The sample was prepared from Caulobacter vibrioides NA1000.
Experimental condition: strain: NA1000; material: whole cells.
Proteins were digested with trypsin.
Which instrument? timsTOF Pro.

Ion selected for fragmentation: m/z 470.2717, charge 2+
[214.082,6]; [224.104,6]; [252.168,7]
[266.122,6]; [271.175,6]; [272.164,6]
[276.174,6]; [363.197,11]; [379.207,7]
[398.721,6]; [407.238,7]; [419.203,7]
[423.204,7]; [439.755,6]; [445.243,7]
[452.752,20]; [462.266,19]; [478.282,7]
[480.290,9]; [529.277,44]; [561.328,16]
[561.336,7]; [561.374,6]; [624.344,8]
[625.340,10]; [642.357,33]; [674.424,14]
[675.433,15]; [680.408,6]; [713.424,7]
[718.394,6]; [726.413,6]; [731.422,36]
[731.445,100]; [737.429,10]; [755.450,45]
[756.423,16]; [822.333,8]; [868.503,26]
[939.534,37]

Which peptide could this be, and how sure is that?
1. AHGLVVTSR [0.99]

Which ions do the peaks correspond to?
731.445  y7
939.534  parent
868.503  y8
462.266  y4
674.424  y6
363.197  y3
379.207  b4
407.238  int. HGLV
445.243  y4-NH3
713.424  y7-H2O
561.336  y5
478.282  b5
272.164  y5-H2O²⁺
266.122  b3

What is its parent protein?
ADP-heptose:LPS heptosyltransferase (CCNA_03416, A0A0H3CD77), residues 154 to 162.

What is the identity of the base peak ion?
The ion y7 gives the peak at m/z 731.445; it corresponds to the last 7 residues (GLVVTSR), charge 1+.

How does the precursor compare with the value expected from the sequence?
The calculated m/z is 470.2722, so the error is -1.0 ppm.

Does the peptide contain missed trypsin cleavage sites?
None present.